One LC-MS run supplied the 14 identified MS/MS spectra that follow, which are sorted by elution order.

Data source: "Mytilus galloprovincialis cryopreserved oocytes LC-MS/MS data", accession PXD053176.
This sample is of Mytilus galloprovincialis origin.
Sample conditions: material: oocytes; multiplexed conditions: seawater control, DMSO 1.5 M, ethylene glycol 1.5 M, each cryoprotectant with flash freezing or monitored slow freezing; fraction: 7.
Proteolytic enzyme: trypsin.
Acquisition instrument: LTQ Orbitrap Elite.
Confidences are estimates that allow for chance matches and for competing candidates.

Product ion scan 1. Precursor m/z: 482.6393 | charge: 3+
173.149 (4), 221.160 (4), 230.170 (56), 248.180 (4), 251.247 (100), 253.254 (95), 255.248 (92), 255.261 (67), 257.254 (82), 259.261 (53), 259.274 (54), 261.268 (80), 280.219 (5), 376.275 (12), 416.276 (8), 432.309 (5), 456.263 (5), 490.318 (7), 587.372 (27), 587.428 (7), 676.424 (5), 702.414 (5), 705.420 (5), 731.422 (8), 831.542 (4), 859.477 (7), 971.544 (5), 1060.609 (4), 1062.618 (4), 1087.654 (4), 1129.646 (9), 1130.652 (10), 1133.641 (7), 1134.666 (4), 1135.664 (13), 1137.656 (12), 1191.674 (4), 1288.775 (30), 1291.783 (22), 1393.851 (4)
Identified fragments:
y1 +K[TMT6plex]	376.275
y2 +N	490.318
y3 +P	587.372
y5 +GS	731.422
y6 +Q	859.477
b1 +[TMT6plex]-K[TMT6plex]	587.428
intact tag	230.170
Proposed sequence: [TMT6plex]-K[TMT6plex]QGSPNK[TMT6plex] - 90%
PTMs: a TMT 6/10/11-plex tag on the N-terminus, a TMT 6/10/11-plex tag on K1 and a TMT 6/10/11-plex tag on K7
Calculated mass: 1444.8970 Da
Measured neutral mass: 1444.896 Da

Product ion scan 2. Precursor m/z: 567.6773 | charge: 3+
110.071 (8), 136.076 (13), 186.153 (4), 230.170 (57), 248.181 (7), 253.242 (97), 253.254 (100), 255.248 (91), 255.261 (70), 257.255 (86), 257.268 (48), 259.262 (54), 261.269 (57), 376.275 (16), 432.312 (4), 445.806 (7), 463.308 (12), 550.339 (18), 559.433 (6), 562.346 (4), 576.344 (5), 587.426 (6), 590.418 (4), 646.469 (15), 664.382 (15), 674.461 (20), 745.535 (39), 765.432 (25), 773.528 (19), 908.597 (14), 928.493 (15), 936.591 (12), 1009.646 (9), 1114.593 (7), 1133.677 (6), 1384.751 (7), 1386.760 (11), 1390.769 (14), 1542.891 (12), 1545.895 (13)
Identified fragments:
y1 +K[TMT6plex]	376.275
y2 +S	463.308
y3 +S	550.339
y4 +N	664.382
y5 +T	765.432
y6 +Y	928.493
y8 +SV	1114.593
b1 +[TMT6plex]-K[TMT6plex]	587.426
b2 +S	674.461
b3 +V	773.528
b4 +Y	936.591
b6^2 +TN	576.344
b6-18	1133.677
a1	559.433
a2	646.469
a3	745.535
a4	908.597
immonium Y	136.076
intact tag	230.170
Proposed sequence: [TMT6plex]-K[TMT6plex]SVYTNSSK[TMT6plex] - 99%
PTMs: a TMT 6/10/11-plex tag on the N-terminus, a TMT 6/10/11-plex tag on K1 and a TMT 6/10/11-plex tag on K9
Calculated mass: 1700.0077 Da
Measured neutral mass: 1700.010 Da

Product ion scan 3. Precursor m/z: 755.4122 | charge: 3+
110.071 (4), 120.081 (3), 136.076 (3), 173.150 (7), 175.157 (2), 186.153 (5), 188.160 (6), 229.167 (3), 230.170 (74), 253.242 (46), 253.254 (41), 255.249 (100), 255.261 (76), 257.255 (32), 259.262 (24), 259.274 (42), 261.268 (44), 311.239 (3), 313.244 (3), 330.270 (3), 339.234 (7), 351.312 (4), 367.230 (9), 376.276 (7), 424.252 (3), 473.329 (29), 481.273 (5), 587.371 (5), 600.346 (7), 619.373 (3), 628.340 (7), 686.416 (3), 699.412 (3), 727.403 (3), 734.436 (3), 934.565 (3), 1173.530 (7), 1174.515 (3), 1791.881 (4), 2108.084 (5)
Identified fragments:
y1 +K[TMT6plex]	376.276
y2 +P	473.329
y3 +N	587.371
y4 +F	734.436
b1 +[TMT6plex]-H	367.230
b2 +G	424.252
b3 +G	481.273
b4 +F	628.340
b5 +V	727.403
b9	1173.530
a1	339.234
a4	600.346
a5	699.412
immonium H	110.071
immonium F	120.081
intact tag	230.170
Proposed sequence: [TMT6plex]-HGGFVNC[Carbamidomethyl]GDK[TMT6plex]FNPK[TMT6plex] - 90%
PTMs: a TMT 6/10/11-plex tag on the N-terminus, carbamidomethylation on C7, a TMT 6/10/11-plex tag on K10 and a TMT 6/10/11-plex tag on K14
Calculated mass: 2263.2140 Da
Measured neutral mass: 2263.215 Da

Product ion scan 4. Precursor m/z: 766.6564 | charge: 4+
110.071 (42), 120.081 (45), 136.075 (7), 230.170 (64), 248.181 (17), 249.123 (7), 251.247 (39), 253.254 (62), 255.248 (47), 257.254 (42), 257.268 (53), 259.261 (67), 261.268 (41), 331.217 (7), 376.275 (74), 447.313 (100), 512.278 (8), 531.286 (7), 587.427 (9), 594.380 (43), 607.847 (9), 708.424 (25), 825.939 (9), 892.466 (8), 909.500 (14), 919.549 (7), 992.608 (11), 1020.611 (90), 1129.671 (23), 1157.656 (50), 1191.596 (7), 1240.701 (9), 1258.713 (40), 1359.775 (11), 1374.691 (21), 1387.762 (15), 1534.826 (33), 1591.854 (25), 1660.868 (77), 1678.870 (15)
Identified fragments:
y1 +K[TMT6plex]	376.275
y2 +A	447.313
y3 +F	594.380
y4 +N	708.424
y6 +SN	909.500
b1 +[TMT6plex]-K[TMT6plex]	587.427
b6	1020.611
b7 +H	1157.656
b8 +T	1258.713
b10 +FE	1534.826
b10^3	512.278
b11 +G	1591.854
b11^3	531.286
b12 +S	1678.870
y6-17	892.466
b8-18	1240.701
b9-18	1387.762
b12-18	1660.868
a6	992.608
a7	1129.671
internal TF	249.123
immonium H	110.071
immonium F	120.081
intact tag	230.170
Proposed sequence: [TMT6plex]-K[TMT6plex]SASSTHTFEGSIFSESNNFAK[TMT6plex] - 99%
PTMs: a TMT 6/10/11-plex tag on the N-terminus, a TMT 6/10/11-plex tag on K1 and a TMT 6/10/11-plex tag on K22
Calculated mass: 3062.5918 Da
Measured neutral mass: 3062.596 Da

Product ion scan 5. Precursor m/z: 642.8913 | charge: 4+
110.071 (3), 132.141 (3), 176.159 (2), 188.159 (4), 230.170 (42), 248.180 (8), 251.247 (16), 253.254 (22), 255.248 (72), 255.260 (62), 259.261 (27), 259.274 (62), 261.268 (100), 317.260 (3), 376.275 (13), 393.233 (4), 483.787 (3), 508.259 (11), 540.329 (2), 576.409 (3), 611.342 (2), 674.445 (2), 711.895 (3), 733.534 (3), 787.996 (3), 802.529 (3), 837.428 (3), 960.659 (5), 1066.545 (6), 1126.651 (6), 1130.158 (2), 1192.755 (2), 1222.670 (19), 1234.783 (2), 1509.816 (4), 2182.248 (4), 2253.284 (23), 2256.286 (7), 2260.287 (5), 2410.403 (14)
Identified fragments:
y1 +K[TMT6plex]	376.275
y2 +K[TMT6plex]	733.534
y4 +NL	960.659
y10^2	787.996
b1 +[TMT6plex]-Y	393.233
b2 +D	508.259
b6	1222.670
b8^2 +LS	711.895
b9 +S	1509.816
intact tag	230.170
Proposed sequence: [TMT6plex]-YDK[TMT6plex]EIDLSSVNLK[TMT6plex]K[TMT6plex] - 90%
PTMs: a TMT 6/10/11-plex tag on the N-terminus, a TMT 6/10/11-plex tag on K3, a TMT 6/10/11-plex tag on K13 and a TMT 6/10/11-plex tag on K14
Calculated mass: 2567.5346 Da
Measured neutral mass: 2567.536 Da

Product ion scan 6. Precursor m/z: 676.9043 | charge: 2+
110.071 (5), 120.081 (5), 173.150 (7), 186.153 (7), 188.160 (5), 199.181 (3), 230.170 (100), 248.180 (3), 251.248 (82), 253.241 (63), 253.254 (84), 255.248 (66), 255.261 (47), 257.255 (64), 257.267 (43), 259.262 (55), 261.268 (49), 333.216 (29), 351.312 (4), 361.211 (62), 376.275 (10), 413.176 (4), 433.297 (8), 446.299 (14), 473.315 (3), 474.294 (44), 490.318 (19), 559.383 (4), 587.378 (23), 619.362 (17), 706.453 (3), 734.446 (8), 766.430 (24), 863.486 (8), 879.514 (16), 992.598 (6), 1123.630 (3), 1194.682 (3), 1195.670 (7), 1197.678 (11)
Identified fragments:
y1 +K[TMT6plex]	376.275
y2 +G	433.297
y3 +G	490.318
y4 +E	619.362
y5 +F	766.430
y6 +I	879.514
y7 +I	992.598
b1 +[TMT6plex]-M	361.211
b2 +I	474.294
b3 +I	587.378
b4 +F	734.446
b5 +E	863.486
a1	333.216
a2	446.299
a3	559.383
a4	706.453
immonium F	120.081
intact tag	230.170
Proposed sequence: [TMT6plex]-MIIFEGGK[TMT6plex] - 99%
PTMs: a TMT 6/10/11-plex tag on the N-terminus and a TMT 6/10/11-plex tag on K8
Calculated mass: 1351.7939 Da
Measured neutral mass: 1351.794 Da

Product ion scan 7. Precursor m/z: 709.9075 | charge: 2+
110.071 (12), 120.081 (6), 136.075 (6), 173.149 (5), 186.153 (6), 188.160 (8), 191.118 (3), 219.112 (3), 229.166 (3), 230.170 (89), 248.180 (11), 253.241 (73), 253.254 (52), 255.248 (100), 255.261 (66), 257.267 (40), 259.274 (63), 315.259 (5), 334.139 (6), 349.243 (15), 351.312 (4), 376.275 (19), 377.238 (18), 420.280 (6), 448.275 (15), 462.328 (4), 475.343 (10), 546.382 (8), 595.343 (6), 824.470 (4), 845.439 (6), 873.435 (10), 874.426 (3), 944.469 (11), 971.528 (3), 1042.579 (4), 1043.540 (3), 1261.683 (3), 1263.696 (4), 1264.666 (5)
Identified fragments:
y1 +K[TMT6plex]	376.275
y2 +V	475.343
y3 +A	546.382
y5 +DY	824.470
y7 +AF	1042.579
b1 +[TMT6plex]-F	377.238
b2 +A	448.275
b3 +F	595.343
b5 +DY	873.435
b6 +A	944.469
b7 +V	1043.540
a1	349.243
a2	420.280
a5	845.439
internal AFD	334.139
immonium F	120.081
immonium Y	136.075
intact tag	230.170
Proposed sequence: [TMT6plex]-FAFDYAVK[TMT6plex] - 99%
PTMs: a TMT 6/10/11-plex tag on the N-terminus and a TMT 6/10/11-plex tag on K8
Calculated mass: 1417.8011 Da
Measured neutral mass: 1417.800 Da

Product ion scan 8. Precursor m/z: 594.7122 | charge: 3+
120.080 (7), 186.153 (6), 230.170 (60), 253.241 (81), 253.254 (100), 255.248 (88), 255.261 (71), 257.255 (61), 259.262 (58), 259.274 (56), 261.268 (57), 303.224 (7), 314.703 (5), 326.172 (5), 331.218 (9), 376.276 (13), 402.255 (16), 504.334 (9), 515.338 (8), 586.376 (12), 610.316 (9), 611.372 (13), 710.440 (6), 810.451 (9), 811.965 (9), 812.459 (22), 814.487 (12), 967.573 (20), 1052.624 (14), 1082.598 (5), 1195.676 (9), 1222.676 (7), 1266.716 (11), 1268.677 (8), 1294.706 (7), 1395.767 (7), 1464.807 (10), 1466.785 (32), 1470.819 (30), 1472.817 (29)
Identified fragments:
y1 +K[TMT6plex]	376.276
y2 +Q	504.334
b3^2 +[TMT6plex]-ELR	314.703
b7	1052.624
b3-17	611.372
b4-17	710.440
a1	331.218
intact tag	230.170
Proposed sequence: [TMT6plex]-ELRVPIDLLQK[TMT6plex] - 90%
PTMs: a TMT 6/10/11-plex tag on the N-terminus and a TMT 6/10/11-plex tag on K11
Calculated mass: 1781.1181 Da
Measured neutral mass: 1781.115 Da

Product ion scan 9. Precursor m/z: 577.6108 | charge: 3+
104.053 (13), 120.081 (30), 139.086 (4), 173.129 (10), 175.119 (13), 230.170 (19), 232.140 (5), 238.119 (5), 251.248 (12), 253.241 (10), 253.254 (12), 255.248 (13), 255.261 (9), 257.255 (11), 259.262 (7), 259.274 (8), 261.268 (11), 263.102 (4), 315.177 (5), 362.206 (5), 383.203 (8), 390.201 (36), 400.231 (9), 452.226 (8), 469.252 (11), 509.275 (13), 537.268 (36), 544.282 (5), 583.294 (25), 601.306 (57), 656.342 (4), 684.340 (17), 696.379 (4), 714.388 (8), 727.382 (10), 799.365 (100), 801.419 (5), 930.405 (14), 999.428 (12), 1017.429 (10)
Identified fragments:
y1 +R	175.119
y2 +G	232.140
y4 +PA	400.231
y6 +GS	544.282
y7 +G	601.306
y8 +I	714.388
y9 +S	801.419
b1 +[TMT6plex]-C[Carbamidomethyl]	390.201
b2 +F	537.268
b3 +F	684.340
b4 +D	799.365
b5 +M	930.405
b6 +S	1017.429
y4-17	383.203
y5-18	469.252
y7-18	583.294
y8-18	696.379
b6-18	999.428
a1	362.206
a2	509.275
a3	656.342
internal FD	263.102
immonium M	104.053
immonium F	120.081
intact tag	230.170
Proposed sequence: [TMT6plex]-C[Carbamidomethyl]FFDMSIGGSPAGR - 99%
PTMs: a TMT 6/10/11-plex tag on the N-terminus and carbamidomethylation on C1
Calculated mass: 1729.8119 Da
Measured neutral mass: 1729.811 Da

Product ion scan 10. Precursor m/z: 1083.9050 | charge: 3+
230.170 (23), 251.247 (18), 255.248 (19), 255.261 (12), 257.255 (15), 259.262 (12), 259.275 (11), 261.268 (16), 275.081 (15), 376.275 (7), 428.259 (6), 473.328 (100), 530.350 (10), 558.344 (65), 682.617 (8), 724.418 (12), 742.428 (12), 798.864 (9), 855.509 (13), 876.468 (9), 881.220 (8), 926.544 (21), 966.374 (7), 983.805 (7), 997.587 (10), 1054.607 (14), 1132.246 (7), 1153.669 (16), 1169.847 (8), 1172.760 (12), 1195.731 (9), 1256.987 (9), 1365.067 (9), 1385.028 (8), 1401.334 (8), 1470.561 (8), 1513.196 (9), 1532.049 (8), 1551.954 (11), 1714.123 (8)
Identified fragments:
y1 +K[TMT6plex]	376.275
y2 +P	473.328
b4	558.344
b6 +PS	742.428
b7 +L	855.509
b8 +A	926.544
b9 +A	997.587
b10 +G	1054.607
b11 +V	1153.669
b6-18	724.418
a4	530.350
internal C[Carbamidomethyl]GG	275.081
intact tag	230.170
Proposed sequence: [TMT6plex]-AGSIPSLAAGVVC[Carbamidomethyl]GGLMGVGAYQTSQDPK[TMT6plex] - 90%
PTMs: a TMT 6/10/11-plex tag on the N-terminus, carbamidomethylation on C13 and a TMT 6/10/11-plex tag on K29
Calculated mass: 3248.6939 Da
Measured neutral mass: 3248.693 Da

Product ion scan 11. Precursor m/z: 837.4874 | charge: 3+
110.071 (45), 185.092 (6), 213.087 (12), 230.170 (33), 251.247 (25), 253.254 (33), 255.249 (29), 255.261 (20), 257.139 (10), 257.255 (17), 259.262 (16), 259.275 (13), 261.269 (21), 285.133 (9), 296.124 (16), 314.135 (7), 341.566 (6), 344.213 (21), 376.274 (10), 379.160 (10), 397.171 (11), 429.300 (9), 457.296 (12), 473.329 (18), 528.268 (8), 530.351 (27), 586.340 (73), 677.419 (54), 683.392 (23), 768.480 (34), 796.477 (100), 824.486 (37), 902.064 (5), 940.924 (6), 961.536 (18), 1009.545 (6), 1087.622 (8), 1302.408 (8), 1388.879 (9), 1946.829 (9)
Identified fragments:
y1 +K[TMT6plex]	376.274
y2 +P	473.329
y3 +G	530.351
y4 +F	677.419
y5 +F	824.486
b1 +[TMT6plex]-N	344.213
b2 +L	457.296
b3 +E	586.340
b4 +P	683.392
b5 +I	796.477
a2	429.300
a5	768.480
internal PD-28	185.092
internal PD	213.087
internal HF-28	257.139
internal HF	285.133
internal PDT-18	296.124
internal PDT	314.135
internal PDTTL	528.268
immonium H	110.071
intact tag	230.170
Proposed sequence: [TMT6plex]-NLEPIPDTTLLIHFFGPK[TMT6plex] - 99%
PTMs: a TMT 6/10/11-plex tag on the N-terminus and a TMT 6/10/11-plex tag on K18
Calculated mass: 2509.4350 Da
Measured neutral mass: 2509.440 Da

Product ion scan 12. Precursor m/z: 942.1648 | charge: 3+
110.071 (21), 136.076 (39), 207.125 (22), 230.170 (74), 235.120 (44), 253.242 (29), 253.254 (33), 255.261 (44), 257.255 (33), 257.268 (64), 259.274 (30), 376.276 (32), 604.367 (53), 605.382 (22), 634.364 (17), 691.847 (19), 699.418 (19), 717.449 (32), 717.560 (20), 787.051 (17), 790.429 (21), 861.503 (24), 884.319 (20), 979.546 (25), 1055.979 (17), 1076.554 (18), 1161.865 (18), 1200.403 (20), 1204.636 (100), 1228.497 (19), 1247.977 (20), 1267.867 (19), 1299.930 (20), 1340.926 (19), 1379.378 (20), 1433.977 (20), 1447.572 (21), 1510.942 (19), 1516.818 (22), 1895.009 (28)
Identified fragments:
y1 +K[TMT6plex]	376.276
y4 +ASA	605.382
y7 +SWT	979.546
b3 +[TMT6plex]-LNF	604.367
b4 +L	717.449
b6 +GS	861.503
b9 +VED	1204.636
immonium H	110.071
immonium Y	136.076
intact tag	230.170
Proposed sequence: [TMT6plex]-LNFLGSVEDYIPHMSWTASAK[TMT6plex] - 90%
PTMs: a TMT 6/10/11-plex tag on the N-terminus and a TMT 6/10/11-plex tag on K21
Calculated mass: 2823.4671 Da
Measured neutral mass: 2823.473 Da

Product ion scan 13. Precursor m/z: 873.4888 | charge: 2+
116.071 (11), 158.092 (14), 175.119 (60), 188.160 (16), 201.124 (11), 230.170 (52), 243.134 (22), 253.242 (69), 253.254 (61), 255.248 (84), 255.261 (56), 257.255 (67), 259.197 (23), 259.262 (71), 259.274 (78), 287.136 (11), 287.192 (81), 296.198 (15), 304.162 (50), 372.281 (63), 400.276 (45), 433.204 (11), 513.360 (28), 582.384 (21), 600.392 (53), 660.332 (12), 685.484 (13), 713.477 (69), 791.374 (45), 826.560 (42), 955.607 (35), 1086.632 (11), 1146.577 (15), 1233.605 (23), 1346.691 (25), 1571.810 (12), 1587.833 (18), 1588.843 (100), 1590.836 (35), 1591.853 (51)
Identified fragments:
y1 +R	175.119
y2 +E	304.162
y3 +E	433.204
y5 +NL	660.332
y6 +M	791.374
y9 +LLE	1146.577
y10 +S	1233.605
y11 +L	1346.691
b1 +[TMT6plex]-G	287.192
b2 +I	400.276
b3 +L	513.360
b4 +S	600.392
b5 +L	713.477
b6 +L	826.560
b7 +E	955.607
y1-17	158.092
y2-17	287.136
b4-18	582.384
a1	259.197
a2	372.281
a5	685.484
internal LS	201.124
internal LE	243.134
intact tag	230.170
Proposed sequence: [TMT6plex]-GILSLLEMNLEER - 99%
PTMs: a TMT 6/10/11-plex tag on the N-terminus
Calculated mass: 1744.9596 Da
Measured neutral mass: 1744.963 Da

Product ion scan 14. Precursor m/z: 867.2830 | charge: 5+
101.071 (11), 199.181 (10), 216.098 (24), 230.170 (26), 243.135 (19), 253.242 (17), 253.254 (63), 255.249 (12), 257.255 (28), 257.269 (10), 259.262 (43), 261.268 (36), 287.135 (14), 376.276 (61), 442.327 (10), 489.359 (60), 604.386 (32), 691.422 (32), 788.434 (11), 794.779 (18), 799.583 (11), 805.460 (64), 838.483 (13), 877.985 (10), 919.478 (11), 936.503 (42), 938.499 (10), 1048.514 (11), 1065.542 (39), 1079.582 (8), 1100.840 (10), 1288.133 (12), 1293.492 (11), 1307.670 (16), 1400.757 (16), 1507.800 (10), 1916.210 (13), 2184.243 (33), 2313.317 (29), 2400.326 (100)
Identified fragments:
y1 +K[TMT6plex]	376.276
y2 +L	489.359
y3 +D	604.386
y4 +S	691.422
y5 +N	805.460
y6 +M	936.503
y7 +E	1065.542
y9 +EL	1307.670
b2 +[TMT6plex]-IV	442.327
b3 +K[TMT6plex]	799.583
b14	2313.317
b15 +S	2400.326
b16^3 +I	838.483
y5-17	788.434
y6-17	919.478
y7-17	1048.514
internal QS	216.098
internal LE	243.135
internal SQA	287.135
immonium Q	101.071
intact tag	230.170
Proposed sequence: [TMT6plex]-IVK[TMT6plex]PQGEK[TMT6plex]PDEFEQSISQALLELEMNSDLK[TMT6plex] - 90%
PTMs: a TMT 6/10/11-plex tag on the N-terminus, a TMT 6/10/11-plex tag on K3, a TMT 6/10/11-plex tag on K8 and a TMT 6/10/11-plex tag on K30
Calculated mass: 4331.3746 Da
Measured neutral mass: 4331.379 Da